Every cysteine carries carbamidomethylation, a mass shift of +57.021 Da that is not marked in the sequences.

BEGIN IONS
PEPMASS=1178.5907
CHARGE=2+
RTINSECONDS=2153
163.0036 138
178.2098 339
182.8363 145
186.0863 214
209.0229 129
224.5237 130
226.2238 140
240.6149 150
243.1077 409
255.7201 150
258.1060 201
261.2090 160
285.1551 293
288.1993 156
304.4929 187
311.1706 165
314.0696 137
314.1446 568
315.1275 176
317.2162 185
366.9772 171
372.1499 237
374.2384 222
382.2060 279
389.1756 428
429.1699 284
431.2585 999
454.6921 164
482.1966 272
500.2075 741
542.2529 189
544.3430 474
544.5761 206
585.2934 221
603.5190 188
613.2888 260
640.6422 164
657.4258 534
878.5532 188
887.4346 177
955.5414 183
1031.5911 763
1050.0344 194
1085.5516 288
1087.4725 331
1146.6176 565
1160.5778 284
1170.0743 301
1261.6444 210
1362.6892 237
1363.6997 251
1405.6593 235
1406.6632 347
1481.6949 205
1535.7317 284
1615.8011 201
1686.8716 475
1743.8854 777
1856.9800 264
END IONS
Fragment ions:
y_3 +GIK: 317.2162
y_4 +G: 374.2384
y_5 +G: 431.2585
y_6 +L: 544.3430
y_7 +I: 657.4258
y_9 +RW[+31.9898]: 1031.5911
y_10 +D: 1146.6176
y_11 +D: 1261.6444
y_12 +T: 1362.6892
y_15 +PNL: 1686.8716
y_16 +G: 1743.8854
y_17 +I: 1856.9800
y_20^2+ +GGQ: 1050.0344
y_21^2+ +A: 1085.5516
b_3 +ADA: 258.1060
b_4 +G: 315.1275
b_5 +G: 372.1499
b_6 +Q: 500.2075
b_7 +I: 613.2888
b_15: 1481.6949
b_6-H2O: 482.1966
a_7: 585.2934
p-NH3^2+: 1170.0743
int. GQ: 186.0863
int. GGQ: 243.1077
int. LGGG: 285.1551
int. AGGQ: 314.1446
int. IGPN: 382.2060
y_12 M+1: 1363.6997
Candidate peptides:
#1 ADAGGQIGPNLTDDRW[+31.9898]ILGGGIK (90%)
PTMs: dioxidation on W16
Molecular formula: C101H162N30O35
Calculated mass: 2355.1819 Da
Precursor mass error: -6.4 ppm
Bonds covered: 17 of 22
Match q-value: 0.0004
From protein: Cytochrome c, class I (Fjoh_2538, A5FGW1)
Order not fixed by the main ion series: A1-D2, P9-L11, G21-K23

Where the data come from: Derived from Flavobacterium johnsoniae UW101. The digesting enzyme was trypsin. Spectrometer: Orbitrap Fusion Lumos.